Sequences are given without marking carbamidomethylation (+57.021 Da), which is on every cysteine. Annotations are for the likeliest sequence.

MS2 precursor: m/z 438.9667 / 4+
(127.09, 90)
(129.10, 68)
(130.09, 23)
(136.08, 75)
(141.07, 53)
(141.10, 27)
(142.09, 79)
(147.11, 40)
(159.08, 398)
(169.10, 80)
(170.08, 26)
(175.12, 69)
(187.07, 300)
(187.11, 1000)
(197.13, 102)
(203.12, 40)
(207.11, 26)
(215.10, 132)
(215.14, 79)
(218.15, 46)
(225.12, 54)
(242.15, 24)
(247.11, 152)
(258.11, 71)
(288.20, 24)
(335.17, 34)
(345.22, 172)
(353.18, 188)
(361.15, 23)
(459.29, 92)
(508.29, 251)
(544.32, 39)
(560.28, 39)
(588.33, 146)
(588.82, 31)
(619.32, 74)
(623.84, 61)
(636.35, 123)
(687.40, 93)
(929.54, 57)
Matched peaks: y1 (147.11), y2 (218.15), y4 (459.29), y5 (588.33), y6 (687.40), y8 (929.54), y1-H2O (129.10), y1-NH3 (130.09), immonium Y (136.08)
Possible identities:
1) (+42.01)-DVDSAYMNKVELQAK: 90%
Mods: acetylation on the N-terminus
Chemical formula: C75H121N19O27S
Calculated mass: 1751.8400 Da
Backbone bonds with an ion: 6 of 14
From protein: Keratin, type II cytoskeletal 3 (KRT3, P12035)
Residues: 310-324
Protein's organism: Homo sapiens
Observed mass: 1751.838 Da
Order not fixed by the main ion series: D1-M7, N8-K9, L12-Q13

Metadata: Sampled organism(s): Homo sapiens. Enzyme: trypsin. Fragmentation was done with HCD.